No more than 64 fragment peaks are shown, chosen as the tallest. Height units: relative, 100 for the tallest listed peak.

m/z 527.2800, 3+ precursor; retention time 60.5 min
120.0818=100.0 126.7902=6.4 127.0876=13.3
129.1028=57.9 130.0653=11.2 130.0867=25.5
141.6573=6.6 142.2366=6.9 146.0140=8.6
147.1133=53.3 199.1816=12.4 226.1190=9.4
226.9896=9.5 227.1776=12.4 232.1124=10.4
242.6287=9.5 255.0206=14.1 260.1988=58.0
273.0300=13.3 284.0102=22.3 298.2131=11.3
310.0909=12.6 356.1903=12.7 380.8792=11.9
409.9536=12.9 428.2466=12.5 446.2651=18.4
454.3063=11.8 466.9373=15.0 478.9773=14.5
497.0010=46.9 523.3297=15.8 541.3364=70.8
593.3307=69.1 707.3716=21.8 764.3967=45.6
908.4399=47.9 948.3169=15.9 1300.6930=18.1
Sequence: DKLLAMGSGNFGEIK
Chance of being right: 99%
Modifications: none; Theoretical neutral mass: 1578.8076 Da; Protein match: Transcription factor SOX-5 (SOX5, P35711); Organism: Homo sapiens; Observed mass: 1578.818 Da
Peaks accounted for:
120.0818=100.0 [immonium F] 126.7902=6.4 [unassigned] 127.0876=13.3 [unassigned]
129.1028=57.9 [y1-H2O] 130.0653=11.2 [unassigned] 130.0867=25.5 [y1-NH3]
141.6573=6.6 [unassigned] 142.2366=6.9 [unassigned] 146.0140=8.6 [unassigned]
147.1133=53.3 [y1] 199.1816=12.4 [internal LL-CO] 226.1190=9.4 [b2-H2O]
226.9896=9.5 [unassigned] 227.1776=12.4 [internal LL] 232.1124=10.4 [unassigned]
242.6287=9.5 [unassigned] 255.0206=14.1 [unassigned] 260.1988=58.0 [y2]
273.0300=13.3 [unassigned] 284.0102=22.3 [unassigned] 298.2131=11.3 [internal LLA]
310.0909=12.6 [unassigned] 356.1903=12.7 [unassigned] 380.8792=11.9 [unassigned]
409.9536=12.9 [unassigned] 428.2466=12.5 [y4-H2O] 446.2651=18.4 [y4]
454.3063=11.8 [unassigned] 466.9373=15.0 [unassigned] 478.9773=14.5 [unassigned]
497.0010=46.9 [unassigned] 523.3297=15.8 [b5-H2O] 541.3364=70.8 [b5]
593.3307=69.1 [y5] 707.3716=21.8 [y6] 764.3967=45.6 [y7]
908.4399=47.9 [y9] 948.3169=15.9 [unassigned] 1300.6930=18.1 [unassigned]

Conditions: Species of origin: Homo sapiens. Digestion: trypsin. Ions fragmented via HCD.